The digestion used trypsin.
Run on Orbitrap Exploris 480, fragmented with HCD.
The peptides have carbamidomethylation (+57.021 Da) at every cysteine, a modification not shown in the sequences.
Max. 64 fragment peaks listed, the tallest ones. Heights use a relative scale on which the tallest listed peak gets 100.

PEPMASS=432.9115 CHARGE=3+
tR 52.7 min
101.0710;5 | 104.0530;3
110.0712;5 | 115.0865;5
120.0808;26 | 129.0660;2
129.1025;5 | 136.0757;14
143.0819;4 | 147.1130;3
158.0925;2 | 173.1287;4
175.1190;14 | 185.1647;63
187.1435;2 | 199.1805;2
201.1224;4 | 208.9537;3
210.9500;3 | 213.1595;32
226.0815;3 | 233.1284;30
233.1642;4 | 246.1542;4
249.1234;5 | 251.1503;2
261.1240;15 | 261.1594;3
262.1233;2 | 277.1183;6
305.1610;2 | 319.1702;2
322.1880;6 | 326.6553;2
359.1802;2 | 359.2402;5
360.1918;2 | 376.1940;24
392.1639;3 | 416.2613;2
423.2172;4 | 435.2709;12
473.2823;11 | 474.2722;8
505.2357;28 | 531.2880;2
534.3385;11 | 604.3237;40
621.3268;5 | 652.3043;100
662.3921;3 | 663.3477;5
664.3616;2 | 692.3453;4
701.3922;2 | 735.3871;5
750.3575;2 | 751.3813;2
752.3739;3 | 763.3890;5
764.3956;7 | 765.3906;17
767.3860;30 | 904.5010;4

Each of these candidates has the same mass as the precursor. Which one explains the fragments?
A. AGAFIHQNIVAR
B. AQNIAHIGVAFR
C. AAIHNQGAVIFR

C, namely AAIHNQGAVIFR.

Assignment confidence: 0.99
Fragment matches: 120.0808 (immonium F), 175.1190 (y1), 435.2709 (y3), 534.3385 (y4), 322.1880 (y2), 115.0865 (a2), 110.0712 (immonium H), 101.0710 (immonium Q), 735.3871 (a8), 763.3890 (b8), 423.2172 (b9-NH3(2+)), 904.5010 (y8), 692.3453 (b7), 143.0819 (b2), 662.3921 (y6), 158.0925 (y1-NH3), 305.1610 (y2-NH3)